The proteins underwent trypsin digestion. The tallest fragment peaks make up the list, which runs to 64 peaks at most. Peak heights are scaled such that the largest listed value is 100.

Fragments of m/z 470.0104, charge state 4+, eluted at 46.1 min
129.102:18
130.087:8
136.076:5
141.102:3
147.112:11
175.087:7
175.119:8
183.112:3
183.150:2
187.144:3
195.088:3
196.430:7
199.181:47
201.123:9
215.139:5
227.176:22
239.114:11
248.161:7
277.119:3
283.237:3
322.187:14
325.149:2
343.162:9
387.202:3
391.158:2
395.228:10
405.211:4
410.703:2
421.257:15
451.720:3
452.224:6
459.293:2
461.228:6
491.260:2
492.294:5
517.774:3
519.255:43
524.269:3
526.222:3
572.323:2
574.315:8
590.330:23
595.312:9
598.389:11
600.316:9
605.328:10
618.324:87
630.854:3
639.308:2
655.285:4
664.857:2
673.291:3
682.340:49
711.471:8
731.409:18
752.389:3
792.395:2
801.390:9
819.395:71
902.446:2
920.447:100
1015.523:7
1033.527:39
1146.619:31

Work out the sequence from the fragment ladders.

Precursor at m/z 470.0104 and 4+, hence neutral mass 1876.012 Da.

y series read C-terminus first; origin at water plus a proton (19.018):
y1 147.112: +128.094 = K
y2 248.161: +101.049 = T
y3 395.228: +147.067 = F
y4 524.269: +129.041 = E
y5 595.312: +71.043 = A
y6 682.340: +87.028 = S
y7 819.395: +137.055 = H
y8 920.447: +101.052 = T
y9 1033.527: +113.080 = L/I
y10 1146.619: +113.092 = L/I
From the end of the y ladder to the whole peptide (MH+): 730.40 = a stretch of undetermined residues

From the N-terminus, the b series, with one proton (1.007) as its origin:
b? 405.211: +404.204 = a stretch of undetermined residues
b? 519.255: +114.044 = tentatively N, or G + G
b? 618.324: +99.069 = V
b? 731.409: +113.085 = L/I

What the steps support is <gap 404.204><gap 114.044>VLLLTHSAEFTK; they leave the rest open. I and L are not distinguished.

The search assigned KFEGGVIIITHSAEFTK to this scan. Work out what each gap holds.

404.204 = KFE (calculated 404.206)
114.044 = GG (calculated 114.043)
Whole peptide: calculated 1876.009 Da, measured 1876.012.

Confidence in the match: very high
Peak identities:
920.447  y8
618.324  b6
819.395  y7
682.340  y6
199.181  int(II-28)
519.255  b5
1033.527  y9
1146.619  y10
590.330  a6
227.176  int(II)
129.102  y1-18
731.409  b7
239.114  int(TH)
147.112  y1
395.228  y3
801.390  y7-18
600.316  b6-18
343.162  int(EGGV)
595.312  y5
130.087  y1-17
1015.523  y9-18
248.161  y2
215.139  int(IT)
405.211  b3
451.720  y8-18^2
524.269  y4
187.144  int(IT-28)
387.202  b3-18
277.119  int(FE)
902.446  y8-18
491.260  a5
391.158  int(FEGG)